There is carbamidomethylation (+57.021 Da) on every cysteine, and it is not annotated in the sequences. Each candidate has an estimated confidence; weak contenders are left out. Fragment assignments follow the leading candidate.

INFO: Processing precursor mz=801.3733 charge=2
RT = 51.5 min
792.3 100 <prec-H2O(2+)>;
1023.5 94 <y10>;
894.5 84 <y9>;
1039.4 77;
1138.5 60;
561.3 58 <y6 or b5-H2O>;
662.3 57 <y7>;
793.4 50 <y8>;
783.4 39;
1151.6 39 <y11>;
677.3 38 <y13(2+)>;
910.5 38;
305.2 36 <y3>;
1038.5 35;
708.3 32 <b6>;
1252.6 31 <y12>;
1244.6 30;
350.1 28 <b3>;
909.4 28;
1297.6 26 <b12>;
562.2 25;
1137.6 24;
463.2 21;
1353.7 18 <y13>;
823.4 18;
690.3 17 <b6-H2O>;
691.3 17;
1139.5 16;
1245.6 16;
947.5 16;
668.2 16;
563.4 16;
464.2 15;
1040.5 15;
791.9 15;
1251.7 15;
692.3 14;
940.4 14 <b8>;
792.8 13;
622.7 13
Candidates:
1. TFTTQETMTNAASAK	99%
PTMs: none
Calculated mass: 1600.7403 Da
Precursor mass error: -5.1 ppm
Explained intensity: 55%
Cleavages seen: 8 of 14
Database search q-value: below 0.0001
Protein: Glucose-6-phosphate isomerase (AB1Y20_002933, A0AB34JAH5)
Position in protein: 224-238
Neutral mass: 1600.732 Da
Stretches of unproven order: T1-F2, T9-A12, S13-K15

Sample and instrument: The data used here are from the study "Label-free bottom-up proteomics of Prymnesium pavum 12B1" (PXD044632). Organism of origin: Prymnesium parvum. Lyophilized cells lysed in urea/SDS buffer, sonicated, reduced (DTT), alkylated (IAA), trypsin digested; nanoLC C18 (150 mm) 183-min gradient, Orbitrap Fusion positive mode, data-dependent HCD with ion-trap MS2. Conditions of this sample: strain: 12B1; material: lyophilized cell pellet; extract: tryptic peptides (urea/SDS lysate). Protein digestion was performed with trypsin. The peptide ions were fragmented by CID; the mass spectrometer was Orbitrap Fusion. Low-resolution MS/MS; allow 0.5 m/z on fragment masses.